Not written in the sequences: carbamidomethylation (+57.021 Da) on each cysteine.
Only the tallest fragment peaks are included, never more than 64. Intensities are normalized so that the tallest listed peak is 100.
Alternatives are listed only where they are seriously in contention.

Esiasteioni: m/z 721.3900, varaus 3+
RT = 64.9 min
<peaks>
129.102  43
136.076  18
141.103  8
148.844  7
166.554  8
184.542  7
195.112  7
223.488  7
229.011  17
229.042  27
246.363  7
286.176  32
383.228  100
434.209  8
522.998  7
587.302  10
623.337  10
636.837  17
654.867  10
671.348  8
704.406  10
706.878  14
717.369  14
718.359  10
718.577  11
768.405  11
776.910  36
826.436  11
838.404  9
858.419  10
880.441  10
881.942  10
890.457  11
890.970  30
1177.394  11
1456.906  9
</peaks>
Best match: KEQAINRAGIVQEDVQPPGL
Probability: 90%
Next best: none
Modified residues: none; Precursor error: -0.4 ppm; Matched intensity: 38%; Precursor neutral mass: 2161.148 Da
Ion assignments: 286.176 -> y3 | 383.228 -> y4 | 654.867 -> b12++ | 768.405 -> b14-NH3++ | 776.910 -> b14++ | 826.436 -> b15++ | 881.942 -> b16-NH3++ | 890.457 -> b16++

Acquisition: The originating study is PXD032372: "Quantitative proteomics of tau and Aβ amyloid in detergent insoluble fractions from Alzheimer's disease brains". The sample analysed here came from Homo sapiens. Conditions of this sample: material: frontal cortex; clinical group: Alzheimer's disease. The digesting enzyme was Lys-N. Fragmentation was carried out by HCD, with Orbitrap Eclipse as the instrument.